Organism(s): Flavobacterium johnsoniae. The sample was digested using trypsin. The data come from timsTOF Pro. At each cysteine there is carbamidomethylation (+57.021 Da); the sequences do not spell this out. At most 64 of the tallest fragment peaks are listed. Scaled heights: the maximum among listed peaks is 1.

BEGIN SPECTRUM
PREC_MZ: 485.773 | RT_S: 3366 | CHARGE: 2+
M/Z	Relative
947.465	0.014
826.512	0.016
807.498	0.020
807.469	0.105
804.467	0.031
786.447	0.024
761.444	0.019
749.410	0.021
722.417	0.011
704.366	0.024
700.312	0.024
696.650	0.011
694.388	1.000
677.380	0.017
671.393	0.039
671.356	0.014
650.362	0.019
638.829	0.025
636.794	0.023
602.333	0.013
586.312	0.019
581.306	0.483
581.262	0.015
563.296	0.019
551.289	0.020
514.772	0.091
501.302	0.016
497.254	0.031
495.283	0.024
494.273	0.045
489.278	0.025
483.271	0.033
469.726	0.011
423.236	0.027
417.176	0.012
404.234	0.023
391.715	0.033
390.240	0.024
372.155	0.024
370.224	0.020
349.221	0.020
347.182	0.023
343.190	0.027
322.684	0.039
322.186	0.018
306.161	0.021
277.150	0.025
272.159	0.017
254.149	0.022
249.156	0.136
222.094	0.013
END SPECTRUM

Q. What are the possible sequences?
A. YILSATFR, high

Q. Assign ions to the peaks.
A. a2 at 249.156; internal LSA-H2O at 254.149; internal LSA at 272.159; b2 at 277.150; y2 at 322.186; b3 at 390.240; y7^2+ at 404.234; y3 at 423.236; y4 at 494.273; y5-H2O at 563.296; y5 at 581.306; y6 at 694.388; y7 at 807.469

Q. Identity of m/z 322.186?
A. The signal at m/z 322.186 corresponds to y2, namely the last 2 residues (FR), charge 1+.

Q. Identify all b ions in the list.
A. b2 and b3.

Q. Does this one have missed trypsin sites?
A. The peptide contains none.

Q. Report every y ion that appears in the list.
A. y2, y3, y4, y5, y6 and y7.